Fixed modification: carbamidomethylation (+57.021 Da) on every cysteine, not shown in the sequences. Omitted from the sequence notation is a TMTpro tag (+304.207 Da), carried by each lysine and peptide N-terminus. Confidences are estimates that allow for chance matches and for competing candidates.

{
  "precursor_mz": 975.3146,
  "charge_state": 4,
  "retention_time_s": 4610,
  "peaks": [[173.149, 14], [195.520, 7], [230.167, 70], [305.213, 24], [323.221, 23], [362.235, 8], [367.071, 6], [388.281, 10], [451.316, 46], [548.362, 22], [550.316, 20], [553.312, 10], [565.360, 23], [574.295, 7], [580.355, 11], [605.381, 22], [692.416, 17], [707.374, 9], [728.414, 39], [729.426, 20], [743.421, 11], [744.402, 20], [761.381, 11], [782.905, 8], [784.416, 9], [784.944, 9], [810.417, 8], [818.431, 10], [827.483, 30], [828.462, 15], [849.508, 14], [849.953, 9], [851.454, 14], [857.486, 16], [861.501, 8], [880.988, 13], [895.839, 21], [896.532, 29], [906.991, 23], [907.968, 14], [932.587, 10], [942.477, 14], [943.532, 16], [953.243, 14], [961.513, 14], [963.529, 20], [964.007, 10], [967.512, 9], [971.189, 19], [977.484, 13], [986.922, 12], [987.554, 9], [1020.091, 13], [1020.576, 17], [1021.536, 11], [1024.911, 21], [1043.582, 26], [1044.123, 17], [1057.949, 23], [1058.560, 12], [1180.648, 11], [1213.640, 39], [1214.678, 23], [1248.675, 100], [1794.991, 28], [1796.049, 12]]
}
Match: GSTPYGGVKLEDLIVKDGLTDVYNK (very likely)
Calculated monoisotopic mass: 3897.2245 Da
Precursor error: +1.2 ppm
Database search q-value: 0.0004
From protein: Acetyl-CoA acetyltransferase, mitochondrial (ACAT1, P24752)
Residues: 166-190
Neutral mass: 3897.229 Da
Explained peaks: 305.213 (whole tag), 362.235 (b(1)), 451.316 (y(1)), 550.316 (b(3)), 565.360 (y(2)), 728.414 (y(3)), 810.417 (b(5)), 827.483 (y(4)), 880.988 (y(10)++), 895.839 (b(17)+++), 906.991 (b(12)++), 963.529 (b(13)++), 1020.091 (b(14)++), 1043.582 (y(6)), 1213.640 (y(8)), 1794.991 (b(12)-H2O)

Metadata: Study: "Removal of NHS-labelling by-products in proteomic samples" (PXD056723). Species in the dataset: Homo sapiens and Bos taurus. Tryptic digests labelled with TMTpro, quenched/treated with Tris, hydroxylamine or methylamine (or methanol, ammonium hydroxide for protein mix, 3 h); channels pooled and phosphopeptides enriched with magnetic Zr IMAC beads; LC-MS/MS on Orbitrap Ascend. The sample: strain: Expi293; material: cell line tryptic peptides; treatment: Tris quench. Enzyme: trypsin. Instrument: Orbitrap Ascend; fragmentation: HCD.